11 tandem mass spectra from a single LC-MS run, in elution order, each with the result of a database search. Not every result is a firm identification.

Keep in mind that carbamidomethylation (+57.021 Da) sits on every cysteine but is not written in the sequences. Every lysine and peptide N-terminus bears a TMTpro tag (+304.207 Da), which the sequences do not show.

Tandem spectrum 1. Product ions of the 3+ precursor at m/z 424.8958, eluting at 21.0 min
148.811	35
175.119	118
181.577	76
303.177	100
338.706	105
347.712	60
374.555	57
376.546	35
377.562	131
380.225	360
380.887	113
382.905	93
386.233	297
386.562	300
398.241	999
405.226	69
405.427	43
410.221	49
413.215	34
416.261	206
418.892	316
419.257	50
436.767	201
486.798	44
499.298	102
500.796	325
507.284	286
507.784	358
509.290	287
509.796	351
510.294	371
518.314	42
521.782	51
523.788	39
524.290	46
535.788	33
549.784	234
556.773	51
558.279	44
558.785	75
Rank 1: NTRT[Phospho]IQR
Probability: 0.98
Also possible: none
Mods: phosphorylation on T4
Explained intensity: 32%
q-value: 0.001
Protein match: STE20-like serine/threonine-protein kinase (Slk, O54988)
Observed mass: 1271.666 Da
Explained peaks: 175.119 (y1), 303.177 (y2), 338.706 (b3++), 380.225 (b4-H3PO4++), 416.261 (y3), 418.892 (precursor-H2O+++), 419.257 (b1), 436.767 (b5-H3PO4++), 499.298 (y4-H3PO4), 500.796 (b6-H3PO4++), 549.784 (b6++)

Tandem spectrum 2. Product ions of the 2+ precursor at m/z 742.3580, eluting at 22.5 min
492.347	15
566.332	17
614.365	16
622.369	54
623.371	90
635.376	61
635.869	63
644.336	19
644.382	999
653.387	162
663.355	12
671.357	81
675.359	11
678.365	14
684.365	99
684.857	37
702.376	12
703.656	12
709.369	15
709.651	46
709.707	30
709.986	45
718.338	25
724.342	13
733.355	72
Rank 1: LGS[Phospho]RRTSS[Phospho]R
Probability: 0.15
Also possible: LGS[Phospho]RRTS[Phospho]SR 0.15; LGSRRTS[Phospho]S[Phospho]R 0.15; LGSRRT[Phospho]S[Phospho]SR 0.05
The peaks do not settle the modification site.
Observed mass: 1482.701 Da
Explained peaks for the first candidate: 733.355 (precursor-H2O++)

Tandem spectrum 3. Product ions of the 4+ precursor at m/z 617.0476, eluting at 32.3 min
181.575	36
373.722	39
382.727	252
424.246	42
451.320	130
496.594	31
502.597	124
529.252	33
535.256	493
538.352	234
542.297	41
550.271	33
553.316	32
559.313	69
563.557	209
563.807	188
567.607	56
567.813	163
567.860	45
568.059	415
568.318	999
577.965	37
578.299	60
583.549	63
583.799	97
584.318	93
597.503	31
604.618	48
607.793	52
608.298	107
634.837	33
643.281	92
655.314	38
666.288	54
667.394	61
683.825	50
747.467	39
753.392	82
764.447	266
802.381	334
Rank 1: RVSSET[Phospho]HQGPGT[Phospho]PESK
Probability: 0.40
Also possible: RVSS[Phospho]ETHQGPGT[Phospho]PESK 0.35; RVS[Phospho]SETHQGPGT[Phospho]PESK 0.25
The peaks do not settle the modification site.
Protein match: Nuclear mitotic apparatus protein 1 (Numa1, E9Q7G0)
Observed mass: 2464.161 Da
Explained peaks for the first candidate: 373.722 (y4-H2O++), 382.727 (y4++), 424.246 (y5-H3PO4++), 451.320 (y1), 538.352 (y2), 542.297 (b7-H3PO4++), 550.271 (y7++), 634.837 (b9-H3PO4++), 643.281 (b14+++), 655.314 (b8++), 667.394 (y3), 683.825 (b9++), 764.447 (y4), 802.381 (b12-H3PO4++)

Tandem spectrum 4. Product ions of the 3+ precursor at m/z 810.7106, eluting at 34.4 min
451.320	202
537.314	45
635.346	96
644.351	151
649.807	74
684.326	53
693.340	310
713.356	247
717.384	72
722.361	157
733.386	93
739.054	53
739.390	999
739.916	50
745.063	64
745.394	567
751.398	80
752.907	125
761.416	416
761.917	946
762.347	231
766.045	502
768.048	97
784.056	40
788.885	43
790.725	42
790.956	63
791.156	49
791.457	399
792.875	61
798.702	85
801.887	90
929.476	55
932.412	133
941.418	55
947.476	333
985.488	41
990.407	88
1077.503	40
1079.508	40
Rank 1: SS[Phospho]PSGASSPRSSS[Phospho]PQDK
Probability: 0.25
Also possible: SSPSGASS[Phospho]PRSSS[Phospho]PQDK 0.25; SSPS[Phospho]GASSPRSSS[Phospho]PQDK 0.10; S[Phospho]SPSGASSPRSSS[Phospho]PQDK 0.05
The peaks do not settle the modification site.
Observed mass: 2429.110 Da
Explained peaks for the first candidate: 451.320 (y1), 644.351 (y9-H3PO4++), 649.807 (b10++), 693.340 (y9++), 791.457 (y4), 947.476 (b8-H3PO4), 990.407 (b16++)

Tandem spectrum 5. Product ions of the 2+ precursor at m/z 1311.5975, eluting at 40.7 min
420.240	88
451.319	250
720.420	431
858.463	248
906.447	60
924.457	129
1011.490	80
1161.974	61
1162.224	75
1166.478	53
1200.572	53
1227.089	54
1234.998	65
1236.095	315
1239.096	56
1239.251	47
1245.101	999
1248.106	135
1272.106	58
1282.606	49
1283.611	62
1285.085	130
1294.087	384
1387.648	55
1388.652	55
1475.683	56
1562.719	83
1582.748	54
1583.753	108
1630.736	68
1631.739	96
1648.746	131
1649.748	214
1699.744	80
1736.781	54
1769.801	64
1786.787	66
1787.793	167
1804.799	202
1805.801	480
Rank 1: DSGSSSVSSTTSSSSSS[Phospho]PGDK
Probability: 0.80
Also possible: none
Observed mass: 2621.180 Da
Explained peaks: 420.240 (b1), 451.319 (y1), 720.420 (y4), 906.447 (b7-H2O), 924.457 (b7), 1011.490 (b8), 1282.606 (b11-H2O), 1283.611 (b11-H2O isotope), 1387.648 (b12), 1388.652 (b12 isotope), 1630.736 (b15-H2O), 1631.739 (b15-H2O isotope), 1648.746 (b15), 1649.748 (b15 isotope), 1804.799 (b17-H3PO4)

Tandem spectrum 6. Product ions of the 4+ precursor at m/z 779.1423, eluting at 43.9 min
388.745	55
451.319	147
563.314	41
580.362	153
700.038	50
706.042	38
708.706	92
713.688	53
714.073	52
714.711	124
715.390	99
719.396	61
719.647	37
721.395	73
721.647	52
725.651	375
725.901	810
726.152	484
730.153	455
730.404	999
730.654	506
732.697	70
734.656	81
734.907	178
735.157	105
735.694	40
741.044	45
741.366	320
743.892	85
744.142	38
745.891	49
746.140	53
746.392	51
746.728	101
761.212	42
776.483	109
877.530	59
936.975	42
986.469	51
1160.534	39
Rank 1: NESRKAS[Phospho]VS[Phospho]NEEHTPVEK
Probability: 0.30
Also possible: NES[Phospho]RKAS[Phospho]VSNEEHTPVEK 0.30; NES[Phospho]RKASVS[Phospho]NEEHTPVEK 0.25
The peaks do not settle the modification site.
Protein match: Chimaerin (Chn2, Q3V2R3)
Observed mass: 3112.540 Da
Explained peaks for the first candidate: 388.745 (y4++), 451.319 (y1), 563.314 (y7-H2O++), 580.362 (y2), 776.483 (y4), 877.530 (y5), 936.975 (b11-H3PO4++), 1160.534 (b14-H2O++)

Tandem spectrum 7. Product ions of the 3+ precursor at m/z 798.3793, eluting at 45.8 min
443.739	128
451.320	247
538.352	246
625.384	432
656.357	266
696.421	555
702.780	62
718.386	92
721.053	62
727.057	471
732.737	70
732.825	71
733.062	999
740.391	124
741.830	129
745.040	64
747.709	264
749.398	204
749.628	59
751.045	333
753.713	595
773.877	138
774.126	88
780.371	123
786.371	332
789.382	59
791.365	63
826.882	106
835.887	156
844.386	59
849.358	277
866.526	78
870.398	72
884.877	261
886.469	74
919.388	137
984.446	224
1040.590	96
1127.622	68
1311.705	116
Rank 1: TS[Phospho]RDAS[Phospho]PSSSSAVASSK
Probability: 0.65
Also possible: T[Phospho]SRDAS[Phospho]PSSSSAVASSK 0.35
The peaks do not settle the modification site.
Protein match: Periphilin-1 (Pphln1, Q8K2H1)
Observed mass: 2392.116 Da
Explained peaks for the first candidate: 451.320 (y1), 538.352 (y2), 625.384 (y3), 656.357 (y11++), 696.421 (y4), 835.887 (b14-H3PO4++), 844.386 (b4), 849.358 (b13++), 866.526 (y6), 884.877 (b14++), 919.388 (b15-H2O++), 984.446 (b6-H3PO4), 1040.590 (y8), 1127.622 (y9), 1311.705 (y11)

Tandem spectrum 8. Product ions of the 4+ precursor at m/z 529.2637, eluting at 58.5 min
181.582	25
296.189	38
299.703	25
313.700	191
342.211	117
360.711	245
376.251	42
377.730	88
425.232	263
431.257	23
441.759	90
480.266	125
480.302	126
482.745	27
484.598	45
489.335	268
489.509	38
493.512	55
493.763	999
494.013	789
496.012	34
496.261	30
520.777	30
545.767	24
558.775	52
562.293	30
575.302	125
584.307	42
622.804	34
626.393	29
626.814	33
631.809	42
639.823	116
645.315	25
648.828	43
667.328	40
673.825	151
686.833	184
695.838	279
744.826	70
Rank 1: ALHGAQTS[Phospho]DEERFLR
Probability: 0.60
Also possible: ALHGAQT[Phospho]SDEERFLR 0.35
The peaks do not settle the modification site.
Protein match: SRA stem-loop-interacting RNA-binding protein, mitochondrial (Slirp, Q9D8T7)
Observed mass: 2113.026 Da
Explained peaks for the first candidate: 296.189 (y4++), 313.700 (b3++), 342.211 (b4++), 360.711 (y5++), 376.251 (b1), 377.730 (b5++), 425.232 (y6++), 441.759 (b6++), 482.745 (y7++), 489.335 (b2), 584.307 (b9-H3PO4++), 626.393 (b3), 631.809 (y10-H3PO4++), 648.828 (b10-H3PO4++), 667.328 (y11-H3PO4++), 695.838 (y12-H3PO4++), 744.826 (y12++)

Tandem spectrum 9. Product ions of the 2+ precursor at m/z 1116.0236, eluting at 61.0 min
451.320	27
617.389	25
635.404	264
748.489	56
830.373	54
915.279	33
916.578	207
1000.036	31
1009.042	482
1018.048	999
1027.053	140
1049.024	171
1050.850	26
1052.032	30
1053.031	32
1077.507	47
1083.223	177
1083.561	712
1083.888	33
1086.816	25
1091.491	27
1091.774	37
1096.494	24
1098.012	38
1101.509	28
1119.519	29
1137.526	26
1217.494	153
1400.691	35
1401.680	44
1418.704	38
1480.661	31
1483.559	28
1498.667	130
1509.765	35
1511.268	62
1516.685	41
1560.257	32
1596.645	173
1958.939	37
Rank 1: RS[Phospho]SDTCGS[Phospho]PALPSK
Probability: 0.50
Also possible: RSS[Phospho]DTCGS[Phospho]PALPSK 0.45
The peaks do not settle the modification site.
Protein match: Amyloid beta A4 precursor protein-binding family B member 1-interacting protein (Apbb1ip, Q8R5A3)
Observed mass: 2230.033 Da
Explained peaks for the first candidate: 451.320 (y1), 617.389 (y3-H2O), 635.404 (y3), 748.489 (y4), 830.373 (b4), 916.578 (y6), 1217.494 (b8-H3PO4), 1401.680 (y10), 1483.559 (b10), 1498.667 (b11-H3PO4), 1596.645 (b11)

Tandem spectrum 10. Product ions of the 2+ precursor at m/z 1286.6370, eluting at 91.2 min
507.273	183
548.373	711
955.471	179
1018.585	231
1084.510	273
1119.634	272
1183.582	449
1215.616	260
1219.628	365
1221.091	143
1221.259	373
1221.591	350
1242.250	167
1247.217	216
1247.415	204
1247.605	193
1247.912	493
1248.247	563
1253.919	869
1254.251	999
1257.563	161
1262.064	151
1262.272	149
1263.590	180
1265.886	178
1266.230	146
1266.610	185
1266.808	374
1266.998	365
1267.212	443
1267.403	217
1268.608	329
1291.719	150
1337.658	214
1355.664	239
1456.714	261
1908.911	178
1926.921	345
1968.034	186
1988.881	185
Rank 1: SDGVYEEVTATASQTT[Phospho]PK
Probability: 0.75
Also possible: SDGVYEEVTATAS[Phospho]QTTPK 0.05; SDGVYEEVTATASQT[Phospho]TPK 0.05
The peaks do not settle the modification site.
Protein match: High affinity immunoglobulin gamma Fc receptor I (Fcgr1, P26151)
Observed mass: 2571.259 Da
Explained peaks for the first candidate: 507.273 (b2), 548.373 (y2), 955.471 (b6), 1018.585 (y7-H3PO4), 1084.510 (b7), 1119.634 (y8-H3PO4), 1183.582 (b8), 1266.610 (b9-H2O), 1291.719 (y10-H3PO4), 1337.658 (b10-H2O), 1355.664 (b10), 1456.714 (b11), 1926.921 (b16-H3PO4), 1968.034 (y16-H3PO4)

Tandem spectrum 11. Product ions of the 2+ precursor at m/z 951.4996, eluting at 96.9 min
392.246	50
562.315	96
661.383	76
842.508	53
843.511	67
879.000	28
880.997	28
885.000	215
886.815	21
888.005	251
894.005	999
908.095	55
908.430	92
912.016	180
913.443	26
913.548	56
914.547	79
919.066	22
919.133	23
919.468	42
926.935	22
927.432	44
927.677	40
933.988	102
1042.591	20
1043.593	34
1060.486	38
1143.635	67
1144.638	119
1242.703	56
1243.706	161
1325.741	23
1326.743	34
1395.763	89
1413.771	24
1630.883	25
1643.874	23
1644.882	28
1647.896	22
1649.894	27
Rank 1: SST[Phospho]VTEAPIAVVTSR
Probability: 0.70
Also possible: SS[Phospho]TVTEAPIAVVTSR 0.25
The peaks do not settle the modification site.
Protein match: Serine/threonine-protein kinase Nek9 (Nek9, Q8K1R7)
Observed mass: 1900.985 Da
Explained peaks for the first candidate: 392.246 (b1), 562.315 (b3-H3PO4), 661.383 (b4-H3PO4), 842.508 (y8), 913.548 (y9), 1042.591 (y10), 1060.486 (b7), 1143.635 (y11), 1242.703 (y12), 1325.741 (y13-H3PO4), 1326.743 (y13-H3PO4 isotope)

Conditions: Species sampled: Mus musculus. The study asks how the Parkinson's disease-linked LRRK2 G2019S variant, and a kinase-dead D1994A mutant, change LRRK2 substrate phosphorylation in mouse bone marrow-derived macrophages after lysosomal damage. Wild-type and mutant macrophages, untreated or treated with LLOMe, were compared by TMTpro 16-plex proteomics and phosphoproteomics with four replicates per condition. The sample: material: bone marrow-derived macrophages. Digestion enzyme: trypsin. Measured on Orbitrap Eclipse (CID).